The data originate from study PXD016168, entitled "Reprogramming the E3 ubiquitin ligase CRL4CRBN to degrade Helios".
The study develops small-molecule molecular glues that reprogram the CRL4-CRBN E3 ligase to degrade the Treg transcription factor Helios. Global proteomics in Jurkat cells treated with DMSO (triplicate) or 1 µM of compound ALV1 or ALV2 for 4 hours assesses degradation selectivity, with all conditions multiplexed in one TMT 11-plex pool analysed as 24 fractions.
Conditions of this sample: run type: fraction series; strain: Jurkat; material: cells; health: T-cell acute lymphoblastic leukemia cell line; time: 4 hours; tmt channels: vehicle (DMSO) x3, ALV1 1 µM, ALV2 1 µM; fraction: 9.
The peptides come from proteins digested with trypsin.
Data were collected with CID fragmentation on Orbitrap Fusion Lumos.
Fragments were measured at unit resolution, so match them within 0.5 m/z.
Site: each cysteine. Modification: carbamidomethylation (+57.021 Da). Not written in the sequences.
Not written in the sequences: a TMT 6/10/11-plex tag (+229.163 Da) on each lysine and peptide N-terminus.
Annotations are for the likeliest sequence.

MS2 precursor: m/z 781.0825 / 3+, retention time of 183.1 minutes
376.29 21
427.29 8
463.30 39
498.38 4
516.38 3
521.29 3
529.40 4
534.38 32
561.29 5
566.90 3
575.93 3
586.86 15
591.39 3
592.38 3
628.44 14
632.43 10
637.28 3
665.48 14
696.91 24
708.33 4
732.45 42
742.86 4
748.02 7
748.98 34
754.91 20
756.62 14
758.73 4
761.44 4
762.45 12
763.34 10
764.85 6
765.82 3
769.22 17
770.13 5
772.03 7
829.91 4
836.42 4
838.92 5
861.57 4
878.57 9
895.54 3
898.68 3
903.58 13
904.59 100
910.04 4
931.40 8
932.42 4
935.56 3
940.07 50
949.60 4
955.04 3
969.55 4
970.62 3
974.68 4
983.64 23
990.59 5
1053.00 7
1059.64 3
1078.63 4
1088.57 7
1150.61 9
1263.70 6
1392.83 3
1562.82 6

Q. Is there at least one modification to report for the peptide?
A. No, there is none to report.

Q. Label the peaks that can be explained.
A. 376.29 -> y1 +K, 463.30 -> y2 +S, 534.38 -> y3 +A, 665.48 -> y4 +M, 878.57 -> y6 +VN, 949.60 -> y7 +A, 1078.63 -> y8 +E, 529.40 -> b3 +DLA, 628.44 -> b4 +V, 756.62 -> b5 +Q, 903.58 -> b6 +F, 990.59 -> b7 +S, 1150.61 -> b8 +C, 575.93 -> b8 2+, 1263.70 -> b9 +I, 632.43 -> b9 2+, 1392.83 -> b10 +E, 696.91 -> b10 2+, 732.45 -> b11 2+ +A, 1562.82 -> b12 +V, 838.92 -> b13 2+ +N, 904.59 -> b14 2+ +M, 940.07 -> b15 2+ +A, 983.64 -> b16 2+ +S, 516.38 -> y3-H2O, 761.44 -> y5-H2O, 762.45 -> y5-NH3, 861.57 -> y6-NH3, 566.90 -> b8-H2O 2+, 895.54 -> b14-H2O 2+, 974.68 -> b16-H2O 2+

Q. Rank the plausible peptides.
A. DLAVQFSCIEAVNMASK (prob. 99%)

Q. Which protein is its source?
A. Origin recognition complex subunit 6 (ORC6, Q9Y5N6), residues 100 to 116.

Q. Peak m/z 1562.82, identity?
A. That peak, m/z 1562.82, is b12: the first 12 residues (DLAVQFSCIEAV), charge 1+.

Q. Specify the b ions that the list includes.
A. b3, b4, b5, b6, b7, b8, b9, b10, b11, b12, b13, b14, b15 and b16.

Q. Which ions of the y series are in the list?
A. y1, y2, y3, y4, y6, y7 and y8.